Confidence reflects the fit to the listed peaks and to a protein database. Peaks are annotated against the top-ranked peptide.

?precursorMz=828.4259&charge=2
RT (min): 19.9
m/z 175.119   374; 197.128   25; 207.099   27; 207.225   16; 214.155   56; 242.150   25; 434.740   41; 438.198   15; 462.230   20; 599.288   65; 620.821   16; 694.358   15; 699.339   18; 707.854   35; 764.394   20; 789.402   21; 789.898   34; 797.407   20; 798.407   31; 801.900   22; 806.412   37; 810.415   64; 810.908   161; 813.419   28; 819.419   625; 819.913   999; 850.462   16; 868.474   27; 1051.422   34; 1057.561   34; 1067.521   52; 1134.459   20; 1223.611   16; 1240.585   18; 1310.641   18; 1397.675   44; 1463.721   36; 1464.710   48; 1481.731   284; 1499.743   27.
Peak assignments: 175.119: y1 +R, 462.230: y4 +TAD, 599.288: y5 +H, 868.474: y7 +IR, 434.740: y7^2, 620.821: y11^2, 707.854: y13^2 +SS, 764.394: y14^2 +L, 242.150: b2 +QL, 1057.561: b10, 1481.731: b14, 850.462: y7-H2O, 1067.521: y9-NH3, 1223.611: y11-NH3, 1310.641: y12-NH3, 1397.675: y13-NH3, 699.339: y13-NH3^2, 1463.721: b14-H2O, 1464.710: b14-NH3, 214.155: a2, 819.419: prec-H2O^2, 819.913: prec-NH3^2
Interpretation: QLSSGVSEIRHTADR
Conf.: almost certain
Molecular formula: C67H114N24O25 | Explained intensity: 82% | Backbone bonds with an ion: 7 of 14 | Precursor neutral mass: 1654.837 Da

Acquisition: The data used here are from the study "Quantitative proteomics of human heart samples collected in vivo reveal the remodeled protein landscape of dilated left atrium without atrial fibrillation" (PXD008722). The sample originates from Homo sapiens. Sample conditions: material: right atrium biopsy; clinical group: mitral valve regurgitation; fraction: 1. Proteins were digested with trypsin. Spectra from Q Exactive, fragmentation method HCD.